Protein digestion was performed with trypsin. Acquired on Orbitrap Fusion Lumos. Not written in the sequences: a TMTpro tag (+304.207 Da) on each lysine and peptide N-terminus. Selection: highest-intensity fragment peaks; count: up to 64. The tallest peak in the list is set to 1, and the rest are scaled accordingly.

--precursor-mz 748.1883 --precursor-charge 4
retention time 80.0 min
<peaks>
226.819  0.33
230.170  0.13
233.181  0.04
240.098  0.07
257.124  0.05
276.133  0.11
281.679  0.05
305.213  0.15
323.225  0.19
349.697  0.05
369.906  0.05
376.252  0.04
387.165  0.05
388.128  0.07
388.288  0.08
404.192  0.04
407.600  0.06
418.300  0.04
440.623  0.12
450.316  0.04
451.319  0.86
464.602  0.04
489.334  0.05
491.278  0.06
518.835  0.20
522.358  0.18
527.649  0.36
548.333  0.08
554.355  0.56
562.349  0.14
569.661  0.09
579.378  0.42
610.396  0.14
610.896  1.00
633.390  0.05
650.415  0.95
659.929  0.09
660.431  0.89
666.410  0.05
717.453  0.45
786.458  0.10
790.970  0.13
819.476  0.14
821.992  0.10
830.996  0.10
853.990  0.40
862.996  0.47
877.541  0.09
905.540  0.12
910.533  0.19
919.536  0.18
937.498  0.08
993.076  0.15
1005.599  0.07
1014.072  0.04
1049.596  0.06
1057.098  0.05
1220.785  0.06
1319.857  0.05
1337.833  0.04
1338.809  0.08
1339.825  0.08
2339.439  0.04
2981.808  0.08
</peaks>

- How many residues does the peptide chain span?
  19 amino acid residues.

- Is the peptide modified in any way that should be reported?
  Yes, namely oxidation on M9.

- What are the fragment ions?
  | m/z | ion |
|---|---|
| 257.124 | internal QQ |
| 276.133 | internal FQ |
| 281.679 | y2-17^2+ |
| 305.213 | tag ion |
| 376.252 | b1 |
| 404.192 | internal FQQ |
| 451.319 | y1 |
| 491.278 | b2 |
| 518.835 | b4^2+ |
| 548.333 | internal DK |
| 554.355 | b5^2+ |
| 562.349 | y2-17 |
| 579.378 | y2 |
| 610.896 | b6^2+ |
| 650.415 | y3 |
| 660.431 | b7^2+ |
| 717.453 | b8^2+ |
| 790.970 | b9^2+ |
| 819.476 | b10^2+ |
| 853.990 | b11-18^2+ |
| 862.996 | b11^2+ |
| 877.541 | y5 |
| 910.533 | b12-18^2+ |
| 919.536 | b12^2+ |
| 993.076 | b13^2+ |
| 1005.599 | y6 |
| 1057.098 | b14^2+ |
| 1220.785 | b6 |
| 1319.857 | b7 |

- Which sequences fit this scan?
  ADKIAIVNM(ox)GSLFQQVAQK
Confidence: almost certain, 99%

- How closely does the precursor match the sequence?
  With a calculated m/z of 748.1886, the error comes to -0.4 ppm.

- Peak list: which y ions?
  y1, y2, y3, y5 and y6.

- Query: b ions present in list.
  b1, b2, b4, b5, b6, b7, b8, b9, b10, b11, b12, b13 and b14.

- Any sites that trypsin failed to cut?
  Uncut after K3; total 1.